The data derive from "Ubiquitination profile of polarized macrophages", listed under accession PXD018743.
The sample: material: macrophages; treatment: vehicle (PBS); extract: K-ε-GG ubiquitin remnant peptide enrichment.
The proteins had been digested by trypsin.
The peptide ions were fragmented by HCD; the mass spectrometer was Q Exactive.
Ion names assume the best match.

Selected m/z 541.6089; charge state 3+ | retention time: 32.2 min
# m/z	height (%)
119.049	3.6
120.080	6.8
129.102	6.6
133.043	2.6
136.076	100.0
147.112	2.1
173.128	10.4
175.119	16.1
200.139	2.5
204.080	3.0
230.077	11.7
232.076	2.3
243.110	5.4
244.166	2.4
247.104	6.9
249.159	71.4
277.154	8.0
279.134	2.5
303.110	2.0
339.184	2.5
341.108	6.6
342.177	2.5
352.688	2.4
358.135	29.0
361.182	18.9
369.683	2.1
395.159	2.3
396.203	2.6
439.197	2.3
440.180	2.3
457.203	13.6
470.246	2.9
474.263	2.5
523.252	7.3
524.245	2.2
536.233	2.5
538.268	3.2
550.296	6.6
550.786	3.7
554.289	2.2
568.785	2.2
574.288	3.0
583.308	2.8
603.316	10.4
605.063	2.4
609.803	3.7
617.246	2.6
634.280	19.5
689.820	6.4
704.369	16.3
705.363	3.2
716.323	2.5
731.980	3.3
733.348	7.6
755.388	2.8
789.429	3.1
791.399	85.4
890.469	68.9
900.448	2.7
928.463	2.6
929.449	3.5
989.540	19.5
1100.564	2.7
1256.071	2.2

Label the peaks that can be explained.
175.119 -> y(1), 361.182 -> y(3), 603.316 -> y(4), 704.369 -> y(5), 352.688 -> y(5)(2+), 791.399 -> y(6), 396.203 -> y(6)(2+), 890.469 -> y(7), 989.540 -> y(8), 277.154 -> b(2), 634.280 -> b(5), 733.348 -> b(6), 1100.564 -> y(9)-NH3, 550.296 -> y(9)-H2O(2+), 550.786 -> y(9)-NH3(2+), 716.323 -> b(6)-NH3, 249.159 -> a(2), 230.077 -> int(DN), 243.110 -> int(NQ), 342.177 -> int(NQV), 358.135 -> int(DNQ), 457.203 -> int(DNQV), 136.076 -> imm Y

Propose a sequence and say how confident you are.
YIDNQVVSTK(gg)GER (confidence 99%)

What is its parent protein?
CUE domain-containing protein 2 (Cuedc2, Q9CXX9), residues 244 to 256.

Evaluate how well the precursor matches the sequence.
Calculated m/z 541.6093 implies an error of -0.7 ppm.